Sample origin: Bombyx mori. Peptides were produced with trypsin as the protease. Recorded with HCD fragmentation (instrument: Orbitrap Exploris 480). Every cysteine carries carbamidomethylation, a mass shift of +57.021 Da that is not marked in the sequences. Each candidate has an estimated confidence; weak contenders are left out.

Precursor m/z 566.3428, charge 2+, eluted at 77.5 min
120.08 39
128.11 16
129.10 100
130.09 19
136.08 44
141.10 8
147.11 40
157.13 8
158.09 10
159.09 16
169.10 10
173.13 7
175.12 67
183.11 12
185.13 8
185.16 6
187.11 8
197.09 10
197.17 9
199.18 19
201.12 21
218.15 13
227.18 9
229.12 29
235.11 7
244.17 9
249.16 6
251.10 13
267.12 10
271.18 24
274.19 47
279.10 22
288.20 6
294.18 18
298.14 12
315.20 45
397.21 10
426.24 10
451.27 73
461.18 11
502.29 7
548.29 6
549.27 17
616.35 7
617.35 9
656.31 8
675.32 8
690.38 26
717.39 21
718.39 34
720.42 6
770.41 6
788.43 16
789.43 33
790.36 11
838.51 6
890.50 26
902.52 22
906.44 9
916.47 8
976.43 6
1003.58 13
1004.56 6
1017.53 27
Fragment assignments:
  129.10 y_1-H2O
  147.11 y_1
  120.08 immonium F
  890.50 y_8
  690.38 y_6
  130.09 y_1-NH3
  294.18 y_2
  1003.58 y_9
  838.51 b_8
Ranked matches:
1) KLSLPEAVFK (near certain, 99%)
PTMs: none
Theoretical neutral mass: 1130.6699 Da
Error: +1.0 ppm
Cleavages seen: 5 of 9
Precursor neutral mass: 1130.671 Da